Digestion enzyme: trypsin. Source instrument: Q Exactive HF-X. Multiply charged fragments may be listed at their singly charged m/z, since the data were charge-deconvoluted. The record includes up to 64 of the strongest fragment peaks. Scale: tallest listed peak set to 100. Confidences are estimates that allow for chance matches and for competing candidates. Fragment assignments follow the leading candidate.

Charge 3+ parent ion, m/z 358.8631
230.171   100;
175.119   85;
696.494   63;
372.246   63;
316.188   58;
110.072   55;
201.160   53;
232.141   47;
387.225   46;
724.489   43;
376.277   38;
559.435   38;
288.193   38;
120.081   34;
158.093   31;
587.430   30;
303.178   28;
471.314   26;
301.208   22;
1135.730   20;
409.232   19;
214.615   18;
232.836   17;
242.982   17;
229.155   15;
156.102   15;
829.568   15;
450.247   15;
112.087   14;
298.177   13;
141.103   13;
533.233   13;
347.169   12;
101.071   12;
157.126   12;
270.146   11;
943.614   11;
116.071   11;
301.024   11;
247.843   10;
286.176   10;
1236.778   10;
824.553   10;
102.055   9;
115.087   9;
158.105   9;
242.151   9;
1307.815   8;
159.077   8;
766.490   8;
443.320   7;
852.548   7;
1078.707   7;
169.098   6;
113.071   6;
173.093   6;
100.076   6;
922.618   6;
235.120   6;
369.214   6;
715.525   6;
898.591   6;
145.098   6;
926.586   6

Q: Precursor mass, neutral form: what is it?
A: 1073.567 Da; that is (m/z − 1.00728) times 3.

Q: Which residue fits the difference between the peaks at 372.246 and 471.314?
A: A gap of 99.068 fits valine (V), residue mass 99.068.

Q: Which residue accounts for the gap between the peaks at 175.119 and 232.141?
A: Taking the difference yields 57.022, in agreement with glycine (G), residue mass 57.021.

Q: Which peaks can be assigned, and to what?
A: 175.119 y1 +R, 232.141 y2 +G, 347.169 y3 +D, 533.233 y5 +GE, 235.120 y7+++ +VA, 301.208 b1 +(tmt)-A, 372.246 b2 +A, 471.314 b3 +V, 158.093 y1-NH3, 443.320 a3, 242.151 internal AVA, 102.055 Imm-E, 112.087 Imm-R-NH3, 230.171 tag ion

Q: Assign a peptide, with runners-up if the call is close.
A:
1) (tmt)-AAVAGEDGR	confident, 99%